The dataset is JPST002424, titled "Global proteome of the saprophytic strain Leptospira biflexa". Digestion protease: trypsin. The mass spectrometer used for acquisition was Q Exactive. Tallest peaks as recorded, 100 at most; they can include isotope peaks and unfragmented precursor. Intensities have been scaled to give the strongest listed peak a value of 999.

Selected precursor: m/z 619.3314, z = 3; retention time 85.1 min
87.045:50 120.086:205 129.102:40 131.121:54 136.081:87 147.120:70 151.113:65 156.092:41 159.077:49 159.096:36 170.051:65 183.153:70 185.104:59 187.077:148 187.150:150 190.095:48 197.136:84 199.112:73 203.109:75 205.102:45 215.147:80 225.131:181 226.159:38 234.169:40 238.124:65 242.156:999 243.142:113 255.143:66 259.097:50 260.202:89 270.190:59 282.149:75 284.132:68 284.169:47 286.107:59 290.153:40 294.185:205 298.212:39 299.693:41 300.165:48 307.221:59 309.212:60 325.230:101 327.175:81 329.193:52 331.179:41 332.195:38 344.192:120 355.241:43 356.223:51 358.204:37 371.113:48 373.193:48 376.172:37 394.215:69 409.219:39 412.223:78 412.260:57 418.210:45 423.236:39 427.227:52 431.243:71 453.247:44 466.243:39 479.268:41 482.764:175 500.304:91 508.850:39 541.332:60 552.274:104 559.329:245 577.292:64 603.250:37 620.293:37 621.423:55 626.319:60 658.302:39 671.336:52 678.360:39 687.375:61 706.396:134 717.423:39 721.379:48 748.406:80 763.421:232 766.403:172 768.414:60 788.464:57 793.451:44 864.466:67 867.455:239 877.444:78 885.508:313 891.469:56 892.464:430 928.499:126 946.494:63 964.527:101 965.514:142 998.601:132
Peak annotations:
147.12  y1
294.19  y2
423.24  y3
552.27  y4
766.40  y6
867.46  y7
964.53  y8
482.76  y8++
226.16  b2
325.23  b3
412.26  b4
559.33  b5
706.40  b6
763.42  b7
892.46  b8
129.10  y1-H2O
203.11  y3-H2O++
748.41  y6-H2O
946.49  y8-H2O
307.22  b3-H2O
541.33  b5-H2O
864.47  a8
928.50  precursor++
284.13  int GEP
284.17  int PVS
344.19  int TIE
671.34  int PTTIEE
Assignment: KPVSFFGEPTTIEEFK
Confidence in the match: near certain, 99%
Formula: C88H130N18O26
Theoretical neutral mass: 1854.9404 Da
Precursor error: +17.2 ppm
Backbone bonds with an ion: 13 of 15
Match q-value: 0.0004
Measured neutral mass: 1854.972 Da